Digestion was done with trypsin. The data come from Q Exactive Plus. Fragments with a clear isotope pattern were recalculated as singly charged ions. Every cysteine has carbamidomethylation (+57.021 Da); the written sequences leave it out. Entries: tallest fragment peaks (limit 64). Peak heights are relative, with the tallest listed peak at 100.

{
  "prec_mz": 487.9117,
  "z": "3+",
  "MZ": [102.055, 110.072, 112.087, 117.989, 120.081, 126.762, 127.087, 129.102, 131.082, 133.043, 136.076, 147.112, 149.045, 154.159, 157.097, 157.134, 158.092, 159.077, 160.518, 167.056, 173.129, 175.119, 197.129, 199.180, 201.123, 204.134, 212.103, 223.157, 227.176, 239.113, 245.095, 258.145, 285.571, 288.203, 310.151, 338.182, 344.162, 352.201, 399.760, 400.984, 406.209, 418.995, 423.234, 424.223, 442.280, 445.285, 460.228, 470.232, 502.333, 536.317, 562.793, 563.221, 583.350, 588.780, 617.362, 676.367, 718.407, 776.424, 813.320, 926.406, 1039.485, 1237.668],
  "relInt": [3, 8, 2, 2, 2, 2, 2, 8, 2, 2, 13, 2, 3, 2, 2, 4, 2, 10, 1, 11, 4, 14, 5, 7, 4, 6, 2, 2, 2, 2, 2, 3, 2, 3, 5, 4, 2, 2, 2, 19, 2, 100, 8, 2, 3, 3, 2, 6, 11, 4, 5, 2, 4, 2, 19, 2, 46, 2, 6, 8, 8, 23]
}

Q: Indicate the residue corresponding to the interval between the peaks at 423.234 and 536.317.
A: The distance between the peaks is 113.083, which fits the residue mass of leucine or isoleucine (L/I), 113.084.

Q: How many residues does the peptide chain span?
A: Its length is 13 residues.

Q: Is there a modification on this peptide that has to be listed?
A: No, none.

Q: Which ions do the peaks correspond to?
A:
147.112: y1
204.134: y2
563.221: y5
813.320: y7
926.406: y8
1039.485: y9
588.780: y10^2
423.234: b4
536.317: b5
129.102: y1-H2O
157.134: a2
102.055: immonium E
110.072: immonium H
136.076: immonium Y

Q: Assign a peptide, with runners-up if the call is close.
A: IATHILSYEDDGK
Reliability: 99%

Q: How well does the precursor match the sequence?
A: From the calculated m/z, 487.9122, an error of -1.0 ppm follows.

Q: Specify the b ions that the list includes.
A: b4 and b5.

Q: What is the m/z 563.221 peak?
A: The ion y5 gives the peak at m/z 563.221; it corresponds to the last 5 residues (EDDGK), charge 1+.